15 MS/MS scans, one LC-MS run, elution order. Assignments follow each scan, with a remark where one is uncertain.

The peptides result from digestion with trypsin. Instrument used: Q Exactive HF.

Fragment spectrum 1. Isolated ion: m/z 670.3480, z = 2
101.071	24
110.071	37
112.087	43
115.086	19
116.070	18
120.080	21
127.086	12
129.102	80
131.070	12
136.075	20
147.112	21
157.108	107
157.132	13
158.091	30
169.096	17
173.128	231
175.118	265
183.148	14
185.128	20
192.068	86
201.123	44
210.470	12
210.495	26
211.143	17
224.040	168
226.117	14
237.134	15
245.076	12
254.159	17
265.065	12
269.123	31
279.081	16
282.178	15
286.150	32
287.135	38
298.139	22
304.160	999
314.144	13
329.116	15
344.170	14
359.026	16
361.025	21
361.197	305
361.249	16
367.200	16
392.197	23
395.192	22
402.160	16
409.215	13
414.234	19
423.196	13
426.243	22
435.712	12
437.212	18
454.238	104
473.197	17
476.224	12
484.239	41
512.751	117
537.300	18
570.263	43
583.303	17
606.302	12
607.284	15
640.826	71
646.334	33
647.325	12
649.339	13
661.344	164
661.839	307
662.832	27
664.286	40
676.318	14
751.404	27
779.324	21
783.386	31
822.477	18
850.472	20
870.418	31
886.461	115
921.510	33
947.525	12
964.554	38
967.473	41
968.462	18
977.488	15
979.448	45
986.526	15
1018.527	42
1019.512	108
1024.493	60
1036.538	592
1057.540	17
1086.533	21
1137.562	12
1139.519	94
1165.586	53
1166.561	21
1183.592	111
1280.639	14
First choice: RPAEPLSVADER - highly likely
Assigned peaks:
175.118: y1
304.160: y2
676.318: y6
886.461: y8
1086.533: y10
1183.592: y11
254.159: b2
454.238: b4
751.404: b7
850.472: b8
921.510: b9
1036.538: b10
1165.586: b11
583.303: b11²⁺
157.108: y1-H2O
158.091: y1-NH3
286.150: y2-H2O
287.135: y2-NH3
402.160: y3-NH3
473.197: y4-NH3
1166.561: y11-NH3
237.134: b2-NH3
437.212: b4-NH3
367.200: b7-H2O²⁺
1018.527: b10-H2O
1019.512: b10-NH3
426.243: a4
822.477: a8
661.344: precursor-H2O²⁺
661.839: precursor-NH3²⁺
169.096: internal PA
173.128: internal LS-CO
183.148: internal PL-CO
201.123: internal LS
211.143: internal PL
245.076: internal DE
298.139: internal PAE
395.192: internal PAEP
112.087: imm. R-NH3

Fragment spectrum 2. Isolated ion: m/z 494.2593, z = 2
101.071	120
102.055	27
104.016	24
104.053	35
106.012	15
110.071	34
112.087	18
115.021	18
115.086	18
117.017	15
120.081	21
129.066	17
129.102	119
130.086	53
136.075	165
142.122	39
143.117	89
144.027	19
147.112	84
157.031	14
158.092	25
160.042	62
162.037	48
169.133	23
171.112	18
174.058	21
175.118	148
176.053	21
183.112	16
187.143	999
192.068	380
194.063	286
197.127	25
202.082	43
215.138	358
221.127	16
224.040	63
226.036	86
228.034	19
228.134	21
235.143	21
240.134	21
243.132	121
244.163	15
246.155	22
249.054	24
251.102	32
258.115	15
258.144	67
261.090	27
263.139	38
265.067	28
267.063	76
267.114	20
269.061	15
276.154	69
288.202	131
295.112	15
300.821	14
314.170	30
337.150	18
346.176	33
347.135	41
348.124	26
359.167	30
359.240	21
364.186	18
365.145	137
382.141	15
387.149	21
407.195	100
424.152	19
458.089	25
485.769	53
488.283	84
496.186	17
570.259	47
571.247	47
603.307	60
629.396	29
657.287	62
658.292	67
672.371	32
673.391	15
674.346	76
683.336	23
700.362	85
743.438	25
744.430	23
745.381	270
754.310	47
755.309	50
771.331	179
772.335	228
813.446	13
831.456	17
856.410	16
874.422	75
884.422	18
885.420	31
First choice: LEAADEIAR - almost certain
Assigned peaks:
175.118: y1
246.155: y2
359.240: y3
488.283: y4
603.307: y5
674.346: y6
745.381: y7
874.422: y8
243.132: b2
314.170: b3
158.092: y1-NH3
364.186: y7-H2O²⁺
856.410: y8-H2O
215.138: a2
387.149: internal EAAD
102.055: imm. E
112.087: imm. R-NH3

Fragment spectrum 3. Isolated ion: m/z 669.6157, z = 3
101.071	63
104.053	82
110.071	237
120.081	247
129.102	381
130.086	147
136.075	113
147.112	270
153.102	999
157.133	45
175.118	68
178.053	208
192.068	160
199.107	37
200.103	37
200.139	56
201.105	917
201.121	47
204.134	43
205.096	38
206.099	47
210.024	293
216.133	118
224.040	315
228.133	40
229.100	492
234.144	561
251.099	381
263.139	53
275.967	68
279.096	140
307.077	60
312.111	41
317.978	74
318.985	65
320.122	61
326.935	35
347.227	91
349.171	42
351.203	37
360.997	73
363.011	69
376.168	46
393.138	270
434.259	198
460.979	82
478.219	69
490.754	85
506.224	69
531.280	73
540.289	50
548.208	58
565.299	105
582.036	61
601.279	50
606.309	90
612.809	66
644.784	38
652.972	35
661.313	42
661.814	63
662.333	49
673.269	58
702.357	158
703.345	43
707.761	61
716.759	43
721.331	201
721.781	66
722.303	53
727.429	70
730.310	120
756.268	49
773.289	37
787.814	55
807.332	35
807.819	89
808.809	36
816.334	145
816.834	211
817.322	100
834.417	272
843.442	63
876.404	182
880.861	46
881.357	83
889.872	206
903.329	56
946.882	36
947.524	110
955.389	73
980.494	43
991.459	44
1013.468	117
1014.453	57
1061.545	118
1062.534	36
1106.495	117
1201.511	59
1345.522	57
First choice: PMFGDNGSGMHC[+71.0371]HMSLSK - highly likely
Assigned peaks:
147.112: y1
234.144: y2
347.227: y3
434.259: y4
565.299: y5
702.357: y6
876.404: y7
1013.468: y8
1201.511: y10
644.784: y11²⁺
730.310: y13²⁺
816.334: y15²⁺
889.872: y16²⁺
955.389: y17²⁺
229.100: b2
376.168: b3
548.208: b5
129.102: y1-H2O
130.086: y1-NH3
216.133: y2-H2O
807.332: y15-H2O²⁺
807.819: y15-NH3²⁺
880.861: y16-H2O²⁺
881.357: y16-NH3²⁺
946.882: y17-NH3²⁺
201.105: a2
201.121: internal SL
205.096: internal FG
312.111: internal HC[+71.0371]
320.122: internal FGD
104.053: imm. M
110.071: imm. H
120.081: imm. F
816.834: y15²⁺ isotope

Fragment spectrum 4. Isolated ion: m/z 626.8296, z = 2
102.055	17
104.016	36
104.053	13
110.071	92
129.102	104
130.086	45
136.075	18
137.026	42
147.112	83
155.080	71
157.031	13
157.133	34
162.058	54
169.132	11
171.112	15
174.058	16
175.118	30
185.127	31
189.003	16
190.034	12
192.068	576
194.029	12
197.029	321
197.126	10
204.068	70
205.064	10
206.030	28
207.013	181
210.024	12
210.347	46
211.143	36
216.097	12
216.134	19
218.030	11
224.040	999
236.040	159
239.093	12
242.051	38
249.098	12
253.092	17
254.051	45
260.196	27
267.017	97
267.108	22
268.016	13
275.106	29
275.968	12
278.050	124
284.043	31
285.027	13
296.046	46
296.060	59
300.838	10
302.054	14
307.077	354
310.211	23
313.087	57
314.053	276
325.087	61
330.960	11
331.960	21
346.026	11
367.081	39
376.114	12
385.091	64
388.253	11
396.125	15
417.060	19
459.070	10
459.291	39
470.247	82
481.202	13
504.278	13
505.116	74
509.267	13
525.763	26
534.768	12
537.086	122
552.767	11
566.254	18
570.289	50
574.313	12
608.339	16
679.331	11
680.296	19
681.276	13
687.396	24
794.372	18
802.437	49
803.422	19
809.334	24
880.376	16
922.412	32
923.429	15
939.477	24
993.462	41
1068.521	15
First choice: IAEHDLDAGAIK - highly likely
Assigned peaks:
147.112: y1
260.196: y2
388.253: y4
459.291: y5
574.313: y6
687.396: y7
802.437: y8
939.477: y9
470.247: y9²⁺
1068.521: y10
534.768: y10²⁺
570.289: y11²⁺
185.127: b2
566.254: b5
679.331: b6
794.372: b7
922.412: b9
993.462: b10
129.102: y1-H2O
130.086: y1-NH3
525.763: y10-H2O²⁺
157.133: a2
102.055: imm. E
110.071: imm. H

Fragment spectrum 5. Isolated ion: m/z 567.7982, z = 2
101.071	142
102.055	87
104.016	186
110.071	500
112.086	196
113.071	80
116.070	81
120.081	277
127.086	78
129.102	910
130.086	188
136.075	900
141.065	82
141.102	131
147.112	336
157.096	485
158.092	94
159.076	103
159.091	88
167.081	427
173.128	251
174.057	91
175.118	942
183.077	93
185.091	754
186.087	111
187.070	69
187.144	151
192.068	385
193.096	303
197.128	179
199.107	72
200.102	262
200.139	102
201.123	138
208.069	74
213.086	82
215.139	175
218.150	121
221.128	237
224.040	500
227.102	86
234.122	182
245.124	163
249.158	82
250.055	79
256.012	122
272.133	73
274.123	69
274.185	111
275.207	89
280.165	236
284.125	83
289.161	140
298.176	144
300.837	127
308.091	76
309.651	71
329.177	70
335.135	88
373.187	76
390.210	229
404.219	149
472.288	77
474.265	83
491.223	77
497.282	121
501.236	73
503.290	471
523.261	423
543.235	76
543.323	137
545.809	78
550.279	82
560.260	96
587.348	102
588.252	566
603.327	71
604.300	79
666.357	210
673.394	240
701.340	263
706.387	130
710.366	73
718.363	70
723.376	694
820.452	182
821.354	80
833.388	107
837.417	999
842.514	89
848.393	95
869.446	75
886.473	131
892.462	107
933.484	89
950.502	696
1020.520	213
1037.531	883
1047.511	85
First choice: PSLNGYITNR - almost certain
Assigned peaks:
175.118: y1
289.161: y2
390.210: y3
503.290: y4
666.357: y5
723.376: y6
837.417: y7
950.502: y8
1037.531: y9
185.091: b2
298.176: b3
158.092: y1-NH3
272.133: y2-NH3
933.484: y8-NH3
167.081: b2-H2O
280.165: b3-H2O
157.096: a2
173.128: internal SL-CO
187.144: internal IT-CO
197.128: internal IT-H2O
201.123: internal SL
215.139: internal IT
335.135: internal NGY
112.086: imm. R-NH3
136.075: imm. Y

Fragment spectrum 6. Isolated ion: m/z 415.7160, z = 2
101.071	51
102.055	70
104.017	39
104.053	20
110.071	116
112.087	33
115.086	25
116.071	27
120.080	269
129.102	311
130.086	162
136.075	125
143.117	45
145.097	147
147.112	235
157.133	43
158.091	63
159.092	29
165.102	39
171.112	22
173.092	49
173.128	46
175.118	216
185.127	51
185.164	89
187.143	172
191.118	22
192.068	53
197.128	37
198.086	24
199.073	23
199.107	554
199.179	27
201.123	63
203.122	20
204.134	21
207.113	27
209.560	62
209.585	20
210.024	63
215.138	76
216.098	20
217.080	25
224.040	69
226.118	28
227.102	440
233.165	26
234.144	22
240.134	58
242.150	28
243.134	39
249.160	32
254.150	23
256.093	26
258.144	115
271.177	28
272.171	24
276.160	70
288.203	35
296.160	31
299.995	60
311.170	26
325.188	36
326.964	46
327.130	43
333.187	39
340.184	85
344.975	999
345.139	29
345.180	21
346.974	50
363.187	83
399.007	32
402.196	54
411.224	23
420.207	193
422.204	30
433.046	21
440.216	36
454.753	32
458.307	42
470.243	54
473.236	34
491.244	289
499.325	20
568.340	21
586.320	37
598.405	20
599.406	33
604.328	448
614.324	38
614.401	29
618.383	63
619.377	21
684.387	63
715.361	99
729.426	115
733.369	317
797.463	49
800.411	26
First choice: PELAGSEK - almost certain
Assigned peaks:
147.112: y1
363.187: y3
420.207: y4
491.244: y5
604.328: y6
733.369: y7
227.102: b2
340.184: b3
411.224: b4
129.102: y1-H2O
130.086: y1-NH3
258.144: y2-H2O
402.196: y4-H2O
473.236: y5-H2O
586.320: y6-H2O
715.361: y7-H2O
199.107: a2
198.086: internal AGS-H2O
216.098: internal AGS
242.150: internal LAG
345.139: internal AGSE
102.055: imm. E

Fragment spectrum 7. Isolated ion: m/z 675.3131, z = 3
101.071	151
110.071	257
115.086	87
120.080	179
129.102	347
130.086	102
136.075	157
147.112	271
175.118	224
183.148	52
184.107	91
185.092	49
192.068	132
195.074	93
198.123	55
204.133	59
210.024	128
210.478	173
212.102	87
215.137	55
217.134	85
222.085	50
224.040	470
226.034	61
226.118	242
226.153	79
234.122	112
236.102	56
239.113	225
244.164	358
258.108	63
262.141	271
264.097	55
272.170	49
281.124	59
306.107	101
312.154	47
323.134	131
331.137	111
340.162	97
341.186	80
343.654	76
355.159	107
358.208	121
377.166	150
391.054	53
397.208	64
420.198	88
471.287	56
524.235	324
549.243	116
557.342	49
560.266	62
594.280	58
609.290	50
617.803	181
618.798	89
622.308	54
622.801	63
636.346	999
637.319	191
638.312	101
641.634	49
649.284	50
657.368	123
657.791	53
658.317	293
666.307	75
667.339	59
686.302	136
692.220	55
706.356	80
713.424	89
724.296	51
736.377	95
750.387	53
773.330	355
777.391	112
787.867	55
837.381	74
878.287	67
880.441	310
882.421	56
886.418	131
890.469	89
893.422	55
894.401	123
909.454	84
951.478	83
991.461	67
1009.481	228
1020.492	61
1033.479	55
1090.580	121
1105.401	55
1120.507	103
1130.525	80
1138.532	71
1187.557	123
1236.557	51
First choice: THNNQELGPFISHEMNR - about even / THQNQDLGPFISHEMNR - less likely
Assigned peaks (top candidate):
175.118: y1
420.198: y3
549.243: y4
686.302: y5
343.654: y5²⁺
773.330: y6
886.418: y7
1033.479: y8
1130.525: y9
1187.557: y10
594.280: y10²⁺
893.422: y15²⁺
641.634: y16³⁺
239.113: b2
724.296: b6
837.381: b7
894.401: b8
991.461: b9
1138.532: b10
1120.507: b10-H2O
617.803: b11-NH3²⁺
397.208: internal ELGP
101.071: imm. Q
110.071: imm. H
120.080: imm. F

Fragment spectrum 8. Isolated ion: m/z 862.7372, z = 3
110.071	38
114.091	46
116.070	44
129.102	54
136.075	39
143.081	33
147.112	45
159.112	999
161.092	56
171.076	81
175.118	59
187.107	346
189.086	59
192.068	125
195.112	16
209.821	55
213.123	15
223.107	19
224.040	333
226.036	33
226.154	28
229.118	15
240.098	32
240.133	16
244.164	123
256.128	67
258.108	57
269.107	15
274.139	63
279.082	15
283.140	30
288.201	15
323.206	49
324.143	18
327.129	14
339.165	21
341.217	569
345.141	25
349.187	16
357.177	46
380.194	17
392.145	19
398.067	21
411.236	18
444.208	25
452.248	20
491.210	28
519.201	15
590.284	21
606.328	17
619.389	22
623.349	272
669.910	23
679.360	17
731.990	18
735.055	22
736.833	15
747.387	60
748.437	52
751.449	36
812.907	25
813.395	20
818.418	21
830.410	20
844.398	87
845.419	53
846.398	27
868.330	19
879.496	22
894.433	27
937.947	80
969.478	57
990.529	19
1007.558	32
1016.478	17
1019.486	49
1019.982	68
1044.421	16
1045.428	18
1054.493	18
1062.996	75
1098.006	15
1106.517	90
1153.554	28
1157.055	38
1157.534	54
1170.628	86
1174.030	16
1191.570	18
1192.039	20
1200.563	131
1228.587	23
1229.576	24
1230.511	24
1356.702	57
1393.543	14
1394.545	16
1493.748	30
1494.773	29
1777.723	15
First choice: SVSAFGYSYMHWYQQKPGQPPK - highly likely
Assigned peaks:
147.112: y1
244.164: y2
341.217: y3
623.349: y6
751.449: y7
879.496: y8
1007.558: y9
1170.628: y10
1356.702: y11
1493.748: y12
747.387: y12²⁺
812.907: y13²⁺
894.433: y14²⁺
937.947: y15²⁺
1019.486: y16²⁺
1157.055: y19²⁺
1200.563: y20²⁺
187.107: b2
274.139: b3
1230.511: b11
129.102: y1-H2O
226.154: y2-H2O
323.206: y3-H2O
452.248: y4-NH3
606.328: y6-NH3
990.529: y9-NH3
1191.570: y20-H2O²⁺
1192.039: y20-NH3²⁺
256.128: b3-H2O
159.112: a2
195.112: internal PP
269.107: internal MH
283.140: internal PGQ
324.143: internal HW
380.194: internal PGQP
411.236: internal QKPG
519.201: internal SYMH
110.071: imm. H
136.075: imm. Y
1019.982: y16²⁺ isotope

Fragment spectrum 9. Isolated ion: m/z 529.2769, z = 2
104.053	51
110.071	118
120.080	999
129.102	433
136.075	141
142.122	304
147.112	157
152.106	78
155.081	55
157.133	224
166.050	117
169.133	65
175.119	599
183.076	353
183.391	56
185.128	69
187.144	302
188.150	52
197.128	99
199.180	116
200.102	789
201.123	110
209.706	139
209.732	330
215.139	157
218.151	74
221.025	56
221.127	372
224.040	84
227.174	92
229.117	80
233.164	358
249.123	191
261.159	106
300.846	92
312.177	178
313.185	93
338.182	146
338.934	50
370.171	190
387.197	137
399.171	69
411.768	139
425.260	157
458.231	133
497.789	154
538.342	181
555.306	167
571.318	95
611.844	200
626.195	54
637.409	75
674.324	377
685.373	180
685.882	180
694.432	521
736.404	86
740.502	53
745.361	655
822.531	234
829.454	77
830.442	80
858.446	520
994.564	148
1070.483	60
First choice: AQIACLAPDR - highly likely
Assigned peaks:
175.119: y1
387.197: y3
458.231: y4
571.318: y5
674.324: y6
745.361: y7
858.446: y8
200.102: b2
313.185: b3
370.171: y3-NH3
183.076: b2-NH3

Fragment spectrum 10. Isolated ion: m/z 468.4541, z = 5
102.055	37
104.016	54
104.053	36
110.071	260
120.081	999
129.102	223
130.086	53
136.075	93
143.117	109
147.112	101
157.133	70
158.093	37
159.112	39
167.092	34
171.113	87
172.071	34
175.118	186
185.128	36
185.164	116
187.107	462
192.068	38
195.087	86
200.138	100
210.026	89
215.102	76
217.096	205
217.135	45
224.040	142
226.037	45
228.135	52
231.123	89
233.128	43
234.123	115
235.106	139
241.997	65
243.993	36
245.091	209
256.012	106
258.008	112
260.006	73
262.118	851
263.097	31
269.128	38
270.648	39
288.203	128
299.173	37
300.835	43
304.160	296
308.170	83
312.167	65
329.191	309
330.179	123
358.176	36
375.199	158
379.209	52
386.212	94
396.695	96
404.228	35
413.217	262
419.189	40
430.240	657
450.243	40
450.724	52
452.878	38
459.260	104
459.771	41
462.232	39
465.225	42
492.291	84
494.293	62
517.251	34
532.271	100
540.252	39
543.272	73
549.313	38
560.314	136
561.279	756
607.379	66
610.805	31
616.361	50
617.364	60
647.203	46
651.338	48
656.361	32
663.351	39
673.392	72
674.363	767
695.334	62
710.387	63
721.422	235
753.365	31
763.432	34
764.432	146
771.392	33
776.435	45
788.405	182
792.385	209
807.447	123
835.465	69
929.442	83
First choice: VIGHLALGNLEYKHPYLDER at M+1 - highly likely
Assigned peaks:
175.118: y1
304.160: y2
419.189: y3
532.271: y4
695.334: y5
792.385: y6
396.695: y6²⁺
929.442: y7
465.225: y7²⁺
610.805: y9²⁺
158.093: y1-NH3
185.164: a2
102.055: imm. E
110.071: imm. H
136.075: imm. Y

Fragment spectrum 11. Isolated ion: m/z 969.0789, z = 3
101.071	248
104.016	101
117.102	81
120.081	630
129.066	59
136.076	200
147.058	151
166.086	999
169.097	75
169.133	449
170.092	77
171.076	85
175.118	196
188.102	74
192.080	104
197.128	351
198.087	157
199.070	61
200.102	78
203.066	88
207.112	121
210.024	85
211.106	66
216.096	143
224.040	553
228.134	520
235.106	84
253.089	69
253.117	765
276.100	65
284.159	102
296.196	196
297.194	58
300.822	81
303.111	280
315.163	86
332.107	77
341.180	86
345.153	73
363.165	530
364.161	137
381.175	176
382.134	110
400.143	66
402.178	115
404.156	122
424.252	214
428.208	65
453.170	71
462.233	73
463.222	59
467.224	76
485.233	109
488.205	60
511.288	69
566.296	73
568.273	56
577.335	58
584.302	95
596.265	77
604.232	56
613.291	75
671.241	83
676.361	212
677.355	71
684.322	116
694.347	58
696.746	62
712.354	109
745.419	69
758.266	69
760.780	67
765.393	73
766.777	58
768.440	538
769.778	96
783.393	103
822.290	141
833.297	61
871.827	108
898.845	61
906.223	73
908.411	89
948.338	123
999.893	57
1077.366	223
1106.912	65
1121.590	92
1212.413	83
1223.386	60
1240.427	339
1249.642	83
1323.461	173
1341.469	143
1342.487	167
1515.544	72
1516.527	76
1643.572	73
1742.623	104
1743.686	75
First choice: SDEYNSHDEYTC[+71.0371]QVAQGSGSPVVQSF - highly likely
Assigned peaks:
166.086: y1
253.117: y2
381.175: y3
676.361: y6
203.066: b2
332.107: b3
833.297: b7
948.338: b8
1077.366: b9
1240.427: b10
1341.469: b11
671.241: b11²⁺
1515.544: b12
758.266: b12²⁺
1643.572: b13
822.290: b13²⁺
1742.623: b14
871.827: b14²⁺
999.893: b17²⁺
235.106: y2-H2O
363.165: y3-H2O
462.233: y4-H2O
463.222: y4-NH3
1223.386: b10-NH3
1323.461: b11-H2O
898.845: b15-NH3²⁺
1106.912: b20-NH3²⁺
284.159: internal SPV
296.196: internal PVV
315.163: internal VQS
341.180: internal GSPV
382.134: internal HDE
402.178: internal C[+71.0371]QV
404.156: internal TC[+71.0371]Q
424.252: internal PVVQ
511.288: internal PVVQS
101.071: imm. Q
120.081: imm. F
136.076: imm. Y

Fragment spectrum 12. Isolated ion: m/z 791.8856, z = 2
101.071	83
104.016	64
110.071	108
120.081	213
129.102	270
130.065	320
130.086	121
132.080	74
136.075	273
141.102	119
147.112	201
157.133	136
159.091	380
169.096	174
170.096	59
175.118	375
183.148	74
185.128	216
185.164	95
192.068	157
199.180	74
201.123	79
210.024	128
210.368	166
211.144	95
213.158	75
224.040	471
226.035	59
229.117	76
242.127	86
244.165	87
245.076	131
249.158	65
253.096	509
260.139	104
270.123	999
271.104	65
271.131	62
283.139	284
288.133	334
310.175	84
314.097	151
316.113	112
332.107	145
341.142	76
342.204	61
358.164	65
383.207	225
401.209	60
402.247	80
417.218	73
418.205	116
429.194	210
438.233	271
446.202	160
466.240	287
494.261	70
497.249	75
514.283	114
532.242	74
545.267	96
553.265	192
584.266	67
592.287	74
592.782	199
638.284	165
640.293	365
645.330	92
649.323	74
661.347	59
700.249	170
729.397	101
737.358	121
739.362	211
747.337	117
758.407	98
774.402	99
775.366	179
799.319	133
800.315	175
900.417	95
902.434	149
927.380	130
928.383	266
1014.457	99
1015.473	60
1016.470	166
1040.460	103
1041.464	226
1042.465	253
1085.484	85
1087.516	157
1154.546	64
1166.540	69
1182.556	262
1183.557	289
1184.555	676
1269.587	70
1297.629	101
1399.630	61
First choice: WTLPANYVGN(+0.98)GAYR - almost certain
Assigned peaks:
175.118: y1
466.240: y4
638.284: y6
737.358: y7
900.417: y8
1014.457: y9
1085.484: y10
1182.556: y11
288.133: b2
270.123: b2-H2O
383.207: b3-H2O
260.139: a2
283.139: internal PAN
446.202: internal PANY
545.267: internal PANYV
136.075: imm. Y
159.091: imm. W
1183.557: y11 isotope

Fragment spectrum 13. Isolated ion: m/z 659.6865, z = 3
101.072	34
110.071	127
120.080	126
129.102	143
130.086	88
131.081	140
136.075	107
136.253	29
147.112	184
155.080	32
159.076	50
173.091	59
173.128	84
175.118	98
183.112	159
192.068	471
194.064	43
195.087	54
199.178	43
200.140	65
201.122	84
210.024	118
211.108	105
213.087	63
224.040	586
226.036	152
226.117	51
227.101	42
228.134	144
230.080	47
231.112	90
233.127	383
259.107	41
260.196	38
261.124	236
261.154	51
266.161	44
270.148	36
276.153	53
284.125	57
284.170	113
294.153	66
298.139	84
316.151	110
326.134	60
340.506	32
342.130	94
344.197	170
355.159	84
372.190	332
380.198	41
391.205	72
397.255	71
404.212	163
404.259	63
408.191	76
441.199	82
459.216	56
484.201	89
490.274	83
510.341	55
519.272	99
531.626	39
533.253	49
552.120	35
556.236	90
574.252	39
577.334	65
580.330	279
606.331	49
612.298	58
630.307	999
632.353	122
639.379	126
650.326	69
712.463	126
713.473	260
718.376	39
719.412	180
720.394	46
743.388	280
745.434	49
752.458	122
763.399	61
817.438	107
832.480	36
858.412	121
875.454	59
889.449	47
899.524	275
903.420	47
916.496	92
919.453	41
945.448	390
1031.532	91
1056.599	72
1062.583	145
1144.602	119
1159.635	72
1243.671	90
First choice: LNDPVGHVLDGNLLDSGLK at M+1 - highly likely
Assigned peaks:
147.112: y1
260.196: y2
519.272: y5
632.353: y6
745.434: y7
916.496: y9
1031.532: y10
1144.602: y11
1243.671: y12
817.438: y16²⁺
228.134: b2
129.102: y1-H2O
130.086: y1-NH3
211.108: b2-NH3
326.134: b3-NH3
200.140: a2
110.071: imm. H

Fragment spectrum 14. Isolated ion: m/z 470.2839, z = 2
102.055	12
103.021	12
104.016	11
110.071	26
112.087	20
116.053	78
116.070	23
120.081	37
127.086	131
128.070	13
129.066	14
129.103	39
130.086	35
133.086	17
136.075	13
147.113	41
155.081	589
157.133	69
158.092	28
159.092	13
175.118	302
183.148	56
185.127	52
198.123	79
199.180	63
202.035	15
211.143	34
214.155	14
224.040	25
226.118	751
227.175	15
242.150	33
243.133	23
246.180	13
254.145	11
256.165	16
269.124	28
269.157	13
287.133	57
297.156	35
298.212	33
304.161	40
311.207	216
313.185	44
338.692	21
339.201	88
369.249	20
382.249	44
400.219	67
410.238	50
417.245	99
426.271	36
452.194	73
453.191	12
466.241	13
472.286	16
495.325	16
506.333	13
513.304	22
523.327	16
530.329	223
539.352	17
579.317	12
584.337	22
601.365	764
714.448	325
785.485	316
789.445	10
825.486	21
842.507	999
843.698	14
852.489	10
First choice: PGAIALLER - almost certain
Assigned peaks:
175.118: y1
304.161: y2
417.245: y3
530.329: y4
601.365: y5
714.448: y6
785.485: y7
842.507: y8
155.081: b2
226.118: b3
339.201: b4
410.238: b5
523.327: b6
158.092: y1-NH3
287.133: y2-NH3
400.219: y3-NH3
513.304: y4-NH3
584.337: y5-NH3
825.486: y8-NH3
127.086: a2
198.123: a3
311.207: a4
495.325: a6
129.066: internal GA
157.133: internal AI-CO
185.127: internal AI
199.180: internal LL-CO
227.175: internal LL
242.150: internal GAI
243.133: internal LE
256.165: internal AIA
298.212: internal IAL
313.185: internal GAIA
369.249: internal AIAL
102.055: imm. E
112.087: imm. R-NH3

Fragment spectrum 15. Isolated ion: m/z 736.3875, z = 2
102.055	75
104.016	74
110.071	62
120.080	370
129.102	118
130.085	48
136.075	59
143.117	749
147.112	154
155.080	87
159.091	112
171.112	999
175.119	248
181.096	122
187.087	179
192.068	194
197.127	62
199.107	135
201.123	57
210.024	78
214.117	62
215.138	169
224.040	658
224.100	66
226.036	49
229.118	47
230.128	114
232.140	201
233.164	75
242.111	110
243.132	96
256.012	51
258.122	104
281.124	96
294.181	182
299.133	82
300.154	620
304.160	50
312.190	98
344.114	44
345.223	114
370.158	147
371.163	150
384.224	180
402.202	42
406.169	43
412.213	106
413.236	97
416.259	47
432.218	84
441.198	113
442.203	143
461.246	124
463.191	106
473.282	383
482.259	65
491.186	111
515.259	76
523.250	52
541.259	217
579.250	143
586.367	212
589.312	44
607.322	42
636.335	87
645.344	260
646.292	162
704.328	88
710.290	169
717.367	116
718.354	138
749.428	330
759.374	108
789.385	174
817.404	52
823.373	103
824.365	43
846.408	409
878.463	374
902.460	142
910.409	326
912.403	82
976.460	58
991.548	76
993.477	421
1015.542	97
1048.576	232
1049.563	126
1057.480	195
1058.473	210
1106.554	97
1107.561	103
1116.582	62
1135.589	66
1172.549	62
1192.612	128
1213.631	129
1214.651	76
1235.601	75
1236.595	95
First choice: AWPTLLAEQWQK at M+1 - highly likely
Assigned peaks:
147.112: y1
461.246: y3
589.312: y4
718.354: y5
789.385: y6
902.460: y7
1015.542: y8
1116.582: y9
1213.631: y10
607.322: y10²⁺
258.122: b2
129.102: y1-H2O
130.085: y1-NH3
993.477: b9-NH3
230.128: a2
102.055: imm. E
159.091: imm. W